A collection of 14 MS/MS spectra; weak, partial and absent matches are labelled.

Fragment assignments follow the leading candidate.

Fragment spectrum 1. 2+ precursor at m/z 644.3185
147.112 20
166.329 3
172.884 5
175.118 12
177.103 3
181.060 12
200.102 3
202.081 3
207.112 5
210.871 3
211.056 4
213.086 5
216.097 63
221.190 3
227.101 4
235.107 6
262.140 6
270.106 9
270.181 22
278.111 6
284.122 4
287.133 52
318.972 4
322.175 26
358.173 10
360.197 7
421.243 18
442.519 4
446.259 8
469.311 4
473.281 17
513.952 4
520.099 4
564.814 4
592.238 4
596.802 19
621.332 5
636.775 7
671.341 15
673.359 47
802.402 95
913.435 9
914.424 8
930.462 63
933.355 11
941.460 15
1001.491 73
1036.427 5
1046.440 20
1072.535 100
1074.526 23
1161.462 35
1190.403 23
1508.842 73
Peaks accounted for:
175.12,y1
200.10,internal QA
216.10,b2
270.11,b3-NH3
287.13,b3
358.17,b4
360.20,y3
473.28,y4
673.36,y6
802.40,y7
913.44,y8-NH3
930.46,y8
1001.49,y9
1072.54,y10
First choice: SQAAQEAEINAR
Probability correct: 99%
Other possibilities: none in contention

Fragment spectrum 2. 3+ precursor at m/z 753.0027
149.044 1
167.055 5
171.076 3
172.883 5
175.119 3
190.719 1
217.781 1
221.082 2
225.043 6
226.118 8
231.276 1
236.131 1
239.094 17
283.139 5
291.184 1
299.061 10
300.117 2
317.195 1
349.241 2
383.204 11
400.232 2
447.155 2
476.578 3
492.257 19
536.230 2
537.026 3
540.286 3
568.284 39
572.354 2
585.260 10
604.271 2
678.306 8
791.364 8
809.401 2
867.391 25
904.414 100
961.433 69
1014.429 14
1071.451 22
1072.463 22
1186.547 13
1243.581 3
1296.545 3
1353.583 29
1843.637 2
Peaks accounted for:
171.08,internal GP[Oxidation]
175.12,y1
226.12,internal PQ
283.14,internal GPQ
300.12,internal P[Oxidation]GE
447.16,internal P[Oxidation]GEM[Oxidation]
492.26,y4
536.23,b11++
540.29,a6
568.28,b6
585.26,y11-NH3++
604.27,y5-NH3
791.36,y7
867.39,b9
904.41,y8
961.43,y9
1014.43,b10
1071.45,b11
1072.46,y10-NH3
1186.55,y11
1243.58,y12
1353.58,b14
First choice: RGP[Oxidation]P[Oxidation]GAP[Oxidation]GEM[Oxidation]GPQGP[Oxidation]P[Oxidation]GEP[Oxidation]GFR
Probability correct: 35%
Other possibilities: none in contention

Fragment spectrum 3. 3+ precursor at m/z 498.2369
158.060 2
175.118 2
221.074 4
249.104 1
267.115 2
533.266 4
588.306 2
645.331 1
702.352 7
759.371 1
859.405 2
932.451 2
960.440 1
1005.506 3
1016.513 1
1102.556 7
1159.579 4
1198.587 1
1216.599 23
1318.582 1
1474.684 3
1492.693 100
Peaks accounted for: -
First choice: unknown

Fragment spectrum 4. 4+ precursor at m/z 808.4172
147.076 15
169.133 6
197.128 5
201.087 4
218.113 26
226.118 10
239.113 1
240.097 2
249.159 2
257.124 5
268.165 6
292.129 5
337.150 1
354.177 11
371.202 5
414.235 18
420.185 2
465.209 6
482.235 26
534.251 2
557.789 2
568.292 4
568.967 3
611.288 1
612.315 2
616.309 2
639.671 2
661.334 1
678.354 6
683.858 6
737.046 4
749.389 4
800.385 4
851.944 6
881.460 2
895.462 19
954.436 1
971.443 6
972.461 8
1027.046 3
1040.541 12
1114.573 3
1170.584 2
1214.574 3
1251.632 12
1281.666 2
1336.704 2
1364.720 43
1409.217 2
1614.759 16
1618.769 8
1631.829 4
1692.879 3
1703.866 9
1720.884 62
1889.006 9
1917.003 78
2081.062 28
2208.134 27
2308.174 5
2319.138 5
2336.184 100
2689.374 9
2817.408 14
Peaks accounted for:
147.08,y1
169.13,internal PV-CO
197.13,internal PV
201.09,y2-NH3
218.11,y2
226.12,internal QP
257.12,internal QQ
268.17,internal APV
292.13,internal YQ
354.18,internal QQP
414.24,y4
420.19,internal YQQ
482.24,internal QQQP
557.79,b9++
616.31,internal PVYQQ
639.67,b17+++
678.35,internal PQQQPV
851.94,b15-H2O++
895.46,y8
1040.54,b18++
1114.57,b9
1251.63,b10
1364.72,b11
1409.22,b24++
1631.83,b14-H2O
1692.88,a15
1703.87,b15-NH3
1720.88,b15
1889.01,a17
1917.00,b17
2208.13,b19
2336.18,b20
2689.37,b23
2817.41,b24
First choice: RPLEQQQPHHIPTSAPVYQQPQQQPVAQ
Probability correct: 90%
Other possibilities: none in contention

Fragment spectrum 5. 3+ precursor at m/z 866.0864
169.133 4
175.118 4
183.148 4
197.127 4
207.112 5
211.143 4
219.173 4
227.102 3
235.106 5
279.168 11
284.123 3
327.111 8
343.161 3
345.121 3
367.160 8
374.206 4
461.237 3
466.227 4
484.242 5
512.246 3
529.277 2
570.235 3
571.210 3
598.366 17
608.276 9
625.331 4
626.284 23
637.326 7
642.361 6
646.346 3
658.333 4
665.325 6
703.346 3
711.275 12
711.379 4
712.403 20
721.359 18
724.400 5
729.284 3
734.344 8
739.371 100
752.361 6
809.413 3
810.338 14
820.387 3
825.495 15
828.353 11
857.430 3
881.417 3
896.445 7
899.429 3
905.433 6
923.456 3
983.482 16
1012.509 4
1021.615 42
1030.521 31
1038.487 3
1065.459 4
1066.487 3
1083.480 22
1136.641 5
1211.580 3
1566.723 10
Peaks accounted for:
169.13,internal VP-CO
183.15,internal IP-CO
197.13,internal VP
207.11,internal FS-CO
211.14,internal IP
227.10,internal PE
235.11,internal FS
279.17,y2
284.12,internal PEG
327.11,internal PSC[Carbamidomethyl]-H2O
345.12,internal PSC[Carbamidomethyl]
374.21,internal PLY
461.24,internal PLYS
484.24,internal PEGTV
608.28,b6-H2O
626.28,b6
665.33,internal PLYSGF
711.38,a7
721.36,b7-H2O
734.34,b14++
739.37,b7
820.39,y7
905.43,b9-H2O
923.46,b9
1012.51,y9-H2O
1030.52,y9
1065.46,b10-H2O
1083.48,b10
1566.72,b15
First choice: HSQTTAIPSC[Carbamidomethyl]PEGTVPLYSGFSFL
Probability correct: 90%
Other possibilities: none in contention

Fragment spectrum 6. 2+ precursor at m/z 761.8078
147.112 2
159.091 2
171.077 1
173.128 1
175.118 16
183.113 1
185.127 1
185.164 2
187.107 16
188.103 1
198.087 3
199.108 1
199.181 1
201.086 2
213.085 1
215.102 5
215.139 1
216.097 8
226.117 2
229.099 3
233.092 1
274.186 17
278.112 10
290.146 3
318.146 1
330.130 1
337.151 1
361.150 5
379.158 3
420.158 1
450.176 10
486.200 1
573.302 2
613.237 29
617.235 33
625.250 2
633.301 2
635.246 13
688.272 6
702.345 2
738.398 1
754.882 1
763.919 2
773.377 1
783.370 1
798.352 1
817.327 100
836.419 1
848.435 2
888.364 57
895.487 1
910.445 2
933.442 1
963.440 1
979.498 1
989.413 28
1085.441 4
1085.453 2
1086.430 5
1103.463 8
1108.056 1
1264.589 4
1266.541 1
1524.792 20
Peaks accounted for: -
First choice: no peptide assigned

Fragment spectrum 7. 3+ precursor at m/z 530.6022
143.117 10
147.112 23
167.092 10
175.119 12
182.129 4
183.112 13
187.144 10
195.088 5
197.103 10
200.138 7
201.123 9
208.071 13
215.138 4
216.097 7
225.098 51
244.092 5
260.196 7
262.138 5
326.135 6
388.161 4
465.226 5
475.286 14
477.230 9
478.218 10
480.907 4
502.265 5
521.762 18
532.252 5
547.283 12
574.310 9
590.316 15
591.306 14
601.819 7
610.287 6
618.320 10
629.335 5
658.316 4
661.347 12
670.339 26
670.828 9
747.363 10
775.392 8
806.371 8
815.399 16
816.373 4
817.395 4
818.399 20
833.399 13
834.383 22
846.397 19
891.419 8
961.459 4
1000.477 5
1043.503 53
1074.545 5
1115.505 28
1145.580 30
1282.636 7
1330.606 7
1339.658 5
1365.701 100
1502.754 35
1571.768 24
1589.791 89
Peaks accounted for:
147.11,y1
197.10,a2
216.10,internal SQ
225.10,b2
244.09,internal EN
260.20,y2
388.16,b3
465.23,b8++
475.29,y4
521.76,y10-H2O++
590.32,y5
601.82,y11++
629.34,b5
661.35,y6
775.39,y7
815.40,b7
961.46,y9
1000.48,b9
1043.50,y10-NH3
1115.51,b10
1330.61,b12
1365.70,y12
1502.75,y13
1589.79,precursor
First choice: SHYK[Methyl]VGENADSQIK
Probability correct: 75%
Other possibilities: none in contention

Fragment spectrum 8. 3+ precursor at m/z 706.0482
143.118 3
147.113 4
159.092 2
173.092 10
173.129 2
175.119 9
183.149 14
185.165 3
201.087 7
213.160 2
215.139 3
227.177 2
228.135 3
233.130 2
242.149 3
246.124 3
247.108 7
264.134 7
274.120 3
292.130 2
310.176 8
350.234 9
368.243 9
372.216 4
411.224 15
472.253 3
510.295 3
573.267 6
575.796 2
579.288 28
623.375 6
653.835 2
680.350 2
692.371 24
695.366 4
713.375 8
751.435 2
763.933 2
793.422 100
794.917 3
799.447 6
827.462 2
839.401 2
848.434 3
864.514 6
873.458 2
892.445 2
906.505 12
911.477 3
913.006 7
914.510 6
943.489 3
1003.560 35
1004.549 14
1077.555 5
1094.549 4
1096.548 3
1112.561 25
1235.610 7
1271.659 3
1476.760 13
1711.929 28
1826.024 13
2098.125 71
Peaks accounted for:
147.11,y1
264.13,a2
274.12,b2-H2O
292.13,b2
310.18,y2
411.22,y3
472.25,b8-NH3++
510.30,y4
573.27,b5-NH3
623.38,y5
751.44,y6
763.93,y12++
794.92,b13-H2O++
799.45,y13++
864.51,y7
913.01,y15++
943.49,b8-NH3
1235.61,b10-NH3
1271.66,y10
1476.76,b12-NH3
1711.93,y14
First choice: QYINAIK[Methyl]DYELQLVTYK
Probability correct: 85%
Other possibilities: none in contention

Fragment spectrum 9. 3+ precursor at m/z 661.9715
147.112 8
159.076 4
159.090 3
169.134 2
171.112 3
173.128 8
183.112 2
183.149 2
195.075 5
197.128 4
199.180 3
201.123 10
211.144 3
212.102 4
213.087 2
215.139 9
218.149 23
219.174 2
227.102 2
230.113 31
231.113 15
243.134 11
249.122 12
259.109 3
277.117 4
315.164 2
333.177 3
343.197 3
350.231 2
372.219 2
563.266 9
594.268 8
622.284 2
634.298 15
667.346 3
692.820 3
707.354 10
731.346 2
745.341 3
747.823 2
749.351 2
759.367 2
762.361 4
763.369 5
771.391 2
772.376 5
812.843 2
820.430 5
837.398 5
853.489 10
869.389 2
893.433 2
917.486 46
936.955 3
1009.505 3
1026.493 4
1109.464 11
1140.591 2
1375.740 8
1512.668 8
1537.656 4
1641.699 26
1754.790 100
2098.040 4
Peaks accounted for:
147.11,y1
201.12,y2-NH3
212.10,b2-H2O
213.09,b2-NH3
215.14,internal LE-CO
218.15,y2
230.11,b2
243.13,internal LE
315.16,y3-H2O
333.18,y3
343.20,b3
563.27,y5
634.30,y6
745.34,y7-NH3
747.82,y13-H2O++
762.36,y7
812.84,y14-NH3++
869.39,y15-NH3++
1109.46,b9
1512.67,y13
1641.70,y14
1754.79,y15
First choice: TQLEELEDELQATEDAK and a sodium ion in place of a proton (+21.982 Da), position not fixed by the fragments
Probability correct: 90%
Other possibilities: none in contention

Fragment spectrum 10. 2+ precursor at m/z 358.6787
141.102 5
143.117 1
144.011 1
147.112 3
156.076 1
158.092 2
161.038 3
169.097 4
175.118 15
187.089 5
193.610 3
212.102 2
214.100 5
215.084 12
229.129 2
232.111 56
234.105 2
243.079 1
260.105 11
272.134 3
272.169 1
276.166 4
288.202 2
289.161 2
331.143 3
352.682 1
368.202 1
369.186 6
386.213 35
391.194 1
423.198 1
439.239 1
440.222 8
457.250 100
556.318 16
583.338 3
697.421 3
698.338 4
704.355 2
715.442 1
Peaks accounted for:
141.10,internal AP-CO
158.09,y1-NH3
169.10,internal AP
175.12,y1
193.61,y4++
212.10,internal PGG
229.13,y5++
232.11,a2
260.11,b2
272.13,y3-NH3
289.16,y3
331.14,b3
368.20,y4-H2O
369.19,y4-NH3
386.21,y4
440.22,y5-NH3
457.25,y5
First choice: [Carbamidomethyl]-MAAPGGR
Probability correct: 55%
Other possibilities: none in contention

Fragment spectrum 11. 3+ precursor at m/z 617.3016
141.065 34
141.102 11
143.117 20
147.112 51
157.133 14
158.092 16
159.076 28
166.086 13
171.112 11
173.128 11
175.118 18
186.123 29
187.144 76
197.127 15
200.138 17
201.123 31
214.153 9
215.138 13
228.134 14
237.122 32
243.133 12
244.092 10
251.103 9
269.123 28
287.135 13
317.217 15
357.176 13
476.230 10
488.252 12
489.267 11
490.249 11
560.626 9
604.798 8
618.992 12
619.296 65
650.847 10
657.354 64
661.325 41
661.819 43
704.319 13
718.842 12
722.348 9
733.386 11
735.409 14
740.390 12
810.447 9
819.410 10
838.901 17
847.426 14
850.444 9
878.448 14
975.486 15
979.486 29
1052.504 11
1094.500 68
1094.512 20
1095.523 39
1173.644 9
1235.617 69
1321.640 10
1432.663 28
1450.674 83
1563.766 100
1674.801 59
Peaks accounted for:
141.07,b2-H2O
147.11,y1
159.08,b2
269.12,b3-H2O
287.14,b3
317.22,y3
357.18,internal IEN
490.25,y8++
661.33,y11++
735.41,y6
850.44,y7
979.49,y8
1094.51,y9
1321.64,y11
1432.66,y12-H2O
1450.67,y12
1563.77,y13
1674.80,y14-NH3
First choice: GTQIENIDEDFRDGLK
Probability correct: 99%
Other possibilities: none in contention

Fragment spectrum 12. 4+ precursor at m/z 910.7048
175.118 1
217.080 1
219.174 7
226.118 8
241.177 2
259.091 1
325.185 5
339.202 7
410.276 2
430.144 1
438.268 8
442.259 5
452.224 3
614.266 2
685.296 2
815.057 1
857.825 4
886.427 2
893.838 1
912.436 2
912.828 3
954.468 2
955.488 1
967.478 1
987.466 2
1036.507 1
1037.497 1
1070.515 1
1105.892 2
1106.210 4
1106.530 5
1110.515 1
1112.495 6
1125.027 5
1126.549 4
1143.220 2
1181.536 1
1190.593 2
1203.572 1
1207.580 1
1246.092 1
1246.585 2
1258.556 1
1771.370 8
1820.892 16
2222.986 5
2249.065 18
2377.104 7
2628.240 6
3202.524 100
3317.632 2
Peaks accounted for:
175.12,y1
226.12,internal PQ
325.19,b3
339.20,internal PQI
410.28,a4
438.27,b4
1125.03,y19++
1246.09,y21++
1246.59,y21++ isotope
2249.07,y19
2628.24,y22
3202.52,y28
First choice: VPQIPFGSSVHIEPYTELYH[Carbamidomethyl]YSTSVITSSSTR
Probability correct: 35%
Other possibilities: none in contention

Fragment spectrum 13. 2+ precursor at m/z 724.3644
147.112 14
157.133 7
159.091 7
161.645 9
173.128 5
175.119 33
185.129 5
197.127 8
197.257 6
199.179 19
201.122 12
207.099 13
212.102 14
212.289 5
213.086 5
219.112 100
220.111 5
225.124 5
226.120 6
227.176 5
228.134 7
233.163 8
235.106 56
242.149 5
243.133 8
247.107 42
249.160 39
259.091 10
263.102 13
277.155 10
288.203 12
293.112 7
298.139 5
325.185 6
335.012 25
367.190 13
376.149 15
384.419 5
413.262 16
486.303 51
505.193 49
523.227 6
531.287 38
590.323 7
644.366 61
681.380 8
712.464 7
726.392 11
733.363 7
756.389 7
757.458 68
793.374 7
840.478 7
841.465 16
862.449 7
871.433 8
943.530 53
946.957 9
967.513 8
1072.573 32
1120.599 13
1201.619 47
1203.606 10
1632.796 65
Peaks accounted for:
159.09,immonium W
175.12,y1
199.18,internal LL-CO
219.11,a2
225.12,internal EI-H2O
227.18,internal LL
228.13,internal LN
243.13,internal EI
247.11,b2
259.09,internal EE
288.20,y2
293.11,internal YE
376.15,b3
505.19,b4
531.29,y4
644.37,y5
757.46,y6
943.53,y7
1072.57,y8
1201.62,y9
First choice: [Delta:H(2)C(2)]-GYEEWLLNEIR
Probability correct: 85%
Other possibilities: none in contention

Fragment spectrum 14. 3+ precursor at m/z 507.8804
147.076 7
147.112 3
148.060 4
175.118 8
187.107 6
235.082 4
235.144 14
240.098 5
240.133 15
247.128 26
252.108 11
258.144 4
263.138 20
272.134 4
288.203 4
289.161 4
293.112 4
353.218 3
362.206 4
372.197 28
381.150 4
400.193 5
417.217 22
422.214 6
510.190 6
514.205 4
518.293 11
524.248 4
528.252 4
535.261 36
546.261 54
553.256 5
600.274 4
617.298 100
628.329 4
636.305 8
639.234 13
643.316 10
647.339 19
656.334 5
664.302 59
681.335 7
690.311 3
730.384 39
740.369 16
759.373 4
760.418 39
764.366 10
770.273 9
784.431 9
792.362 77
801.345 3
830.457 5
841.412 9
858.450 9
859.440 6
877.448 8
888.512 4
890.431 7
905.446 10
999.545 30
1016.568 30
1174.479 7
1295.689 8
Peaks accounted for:
147.08,y1
235.08,b2-NH3
252.11,b2
381.15,b3
510.19,b4
514.21,b8++
639.23,b5
770.27,b6
1174.48,b9
First choice: NHEEEMKEFSNQ
Probability correct: 90%
Other possibilities: none in contention

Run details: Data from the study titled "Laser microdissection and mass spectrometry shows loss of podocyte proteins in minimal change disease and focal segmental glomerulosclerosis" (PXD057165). This one is from Homo sapiens. Cleavage enzyme: trypsin. Recorded on Q Exactive.